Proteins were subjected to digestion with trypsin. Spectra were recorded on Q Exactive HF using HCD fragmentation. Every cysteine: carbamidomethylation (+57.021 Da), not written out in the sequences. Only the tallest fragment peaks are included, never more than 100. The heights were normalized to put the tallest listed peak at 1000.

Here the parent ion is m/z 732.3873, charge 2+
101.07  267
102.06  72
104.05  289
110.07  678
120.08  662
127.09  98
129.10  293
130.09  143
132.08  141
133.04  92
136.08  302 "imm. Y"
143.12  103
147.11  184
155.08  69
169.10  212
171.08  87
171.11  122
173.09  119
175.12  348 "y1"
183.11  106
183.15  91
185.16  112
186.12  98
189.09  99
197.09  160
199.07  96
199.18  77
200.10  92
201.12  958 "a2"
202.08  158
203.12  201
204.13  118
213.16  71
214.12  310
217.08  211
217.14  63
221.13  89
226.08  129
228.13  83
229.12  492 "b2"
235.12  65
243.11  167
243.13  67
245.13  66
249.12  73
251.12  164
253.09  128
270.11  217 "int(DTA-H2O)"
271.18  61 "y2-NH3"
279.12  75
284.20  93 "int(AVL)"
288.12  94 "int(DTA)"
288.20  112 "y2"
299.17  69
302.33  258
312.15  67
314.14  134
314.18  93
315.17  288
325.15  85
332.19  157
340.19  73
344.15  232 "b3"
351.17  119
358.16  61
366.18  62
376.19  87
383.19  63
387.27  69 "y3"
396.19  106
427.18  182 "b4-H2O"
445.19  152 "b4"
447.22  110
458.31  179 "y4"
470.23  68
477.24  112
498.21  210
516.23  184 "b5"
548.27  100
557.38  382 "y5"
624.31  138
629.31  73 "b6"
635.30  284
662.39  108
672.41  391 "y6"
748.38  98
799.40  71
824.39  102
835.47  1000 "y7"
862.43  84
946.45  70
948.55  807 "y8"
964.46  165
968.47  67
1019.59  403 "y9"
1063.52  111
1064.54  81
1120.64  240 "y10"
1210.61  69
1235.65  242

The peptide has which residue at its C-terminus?
Arginine (R).

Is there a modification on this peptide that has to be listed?
No, nothing to report.

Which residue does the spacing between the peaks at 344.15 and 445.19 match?
They sit 101.04 apart, and that matches threonine (T) (residue mass 101.05).

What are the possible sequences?
DLDTALYDVAVLR - 99%

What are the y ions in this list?
y1, y2, y3, y4, y5, y6, y7, y8, y9 and y10.

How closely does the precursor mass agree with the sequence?
The mass error is -4.6 ppm, as the calculated m/z is 732.3907.

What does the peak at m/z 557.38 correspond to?
The peak at m/z 557.38 comes from y5, that is, the last 5 residues (VAVLR), charge 1+.